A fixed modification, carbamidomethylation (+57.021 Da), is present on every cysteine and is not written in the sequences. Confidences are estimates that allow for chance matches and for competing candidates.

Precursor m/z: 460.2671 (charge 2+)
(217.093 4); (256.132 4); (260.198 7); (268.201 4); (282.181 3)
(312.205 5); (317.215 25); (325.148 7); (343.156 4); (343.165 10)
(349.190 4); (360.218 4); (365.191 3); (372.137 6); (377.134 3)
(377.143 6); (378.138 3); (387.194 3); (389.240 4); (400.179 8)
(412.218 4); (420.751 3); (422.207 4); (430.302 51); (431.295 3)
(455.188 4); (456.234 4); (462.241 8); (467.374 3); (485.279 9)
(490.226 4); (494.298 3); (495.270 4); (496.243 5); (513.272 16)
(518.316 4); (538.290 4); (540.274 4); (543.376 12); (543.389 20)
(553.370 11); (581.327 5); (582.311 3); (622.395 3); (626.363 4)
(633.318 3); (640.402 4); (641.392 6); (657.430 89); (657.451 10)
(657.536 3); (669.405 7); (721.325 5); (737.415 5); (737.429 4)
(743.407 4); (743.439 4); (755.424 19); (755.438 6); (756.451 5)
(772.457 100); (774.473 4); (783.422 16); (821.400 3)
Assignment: FDNILGLK
Estimated probability: 99%
Other candidates: none close
Molecular formula: C43H70N10O12
Calculated mass: 918.5175 Da
Error: +2.4 ppm
Share of listed intensity explained: 53%
Backbone bonds with an ion: 6 of 7
Protein: starch synthase (D1631_15570, A0A3M7LAJ4)
Location: 193-200
Taxon: Chryseobacterium nematophagum
Observed mass: 918.520 Da
Peak identities:
260.198	y2
317.215	y3
430.302	y4
543.389	y5
657.430	y6
772.457	y7
377.143	b3
490.226	b4
640.402	y6-NH3
755.424	b7-H2O

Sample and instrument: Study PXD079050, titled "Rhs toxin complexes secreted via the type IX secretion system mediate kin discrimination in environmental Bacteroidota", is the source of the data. Sample from Chryseobacterium nematophagum. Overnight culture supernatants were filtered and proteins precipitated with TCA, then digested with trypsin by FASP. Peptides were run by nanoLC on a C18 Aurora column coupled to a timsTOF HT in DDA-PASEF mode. Sample conditions: material: culture supernatant (secreted proteins); genotype: wild type; time: overnight culture; extract: TCA precipitation. Protease for the digest: trypsin. Instrument = timsTOF HT.